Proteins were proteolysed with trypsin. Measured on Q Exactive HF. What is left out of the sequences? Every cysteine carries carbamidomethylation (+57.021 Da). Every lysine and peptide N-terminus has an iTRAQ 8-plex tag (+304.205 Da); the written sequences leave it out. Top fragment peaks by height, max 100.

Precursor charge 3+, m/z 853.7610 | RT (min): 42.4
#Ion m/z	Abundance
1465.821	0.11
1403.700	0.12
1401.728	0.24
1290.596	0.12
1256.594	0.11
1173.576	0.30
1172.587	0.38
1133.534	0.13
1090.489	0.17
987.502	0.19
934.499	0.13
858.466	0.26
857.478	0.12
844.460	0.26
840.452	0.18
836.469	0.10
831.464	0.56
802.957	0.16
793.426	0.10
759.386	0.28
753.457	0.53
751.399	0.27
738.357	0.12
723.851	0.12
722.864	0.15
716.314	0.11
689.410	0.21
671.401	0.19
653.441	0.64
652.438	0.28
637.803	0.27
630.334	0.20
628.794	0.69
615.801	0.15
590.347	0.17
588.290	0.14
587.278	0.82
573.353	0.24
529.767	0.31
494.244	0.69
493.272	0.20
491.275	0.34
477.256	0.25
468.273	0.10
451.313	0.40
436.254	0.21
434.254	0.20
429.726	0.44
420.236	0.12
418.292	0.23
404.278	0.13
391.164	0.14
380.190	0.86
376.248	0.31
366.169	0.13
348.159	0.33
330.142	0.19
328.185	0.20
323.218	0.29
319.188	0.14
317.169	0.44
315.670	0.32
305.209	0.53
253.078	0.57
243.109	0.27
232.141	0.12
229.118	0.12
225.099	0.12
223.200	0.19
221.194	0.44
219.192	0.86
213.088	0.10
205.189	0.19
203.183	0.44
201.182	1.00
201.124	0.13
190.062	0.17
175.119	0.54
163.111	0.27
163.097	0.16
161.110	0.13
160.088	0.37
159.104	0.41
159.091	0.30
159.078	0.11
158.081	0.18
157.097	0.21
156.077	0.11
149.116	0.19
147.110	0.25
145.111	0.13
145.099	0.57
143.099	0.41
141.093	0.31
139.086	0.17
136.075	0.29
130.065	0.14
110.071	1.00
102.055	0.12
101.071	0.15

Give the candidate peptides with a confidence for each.
MGHEVEADTLGEEWKGY
Conf.: 0.99

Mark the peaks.
mz,ion
102.055,immonium E
110.071,immonium H
136.075,immonium Y
159.091,immonium W
315.670,b3++
380.190,b4++
429.726,b5++
436.254,b1+
493.272,b2+
494.244,b6++
529.767,b7++
587.278,b8++
628.794,b9-H2O++
630.334,b3+
637.803,b9++
671.401,y3+
722.864,b11++
759.386,b4+
840.452,y4-NH3+
857.478,y4+
987.502,b6+
1172.587,y7+
1256.594,b9-H2O+

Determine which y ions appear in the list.
y3, y4 and y7.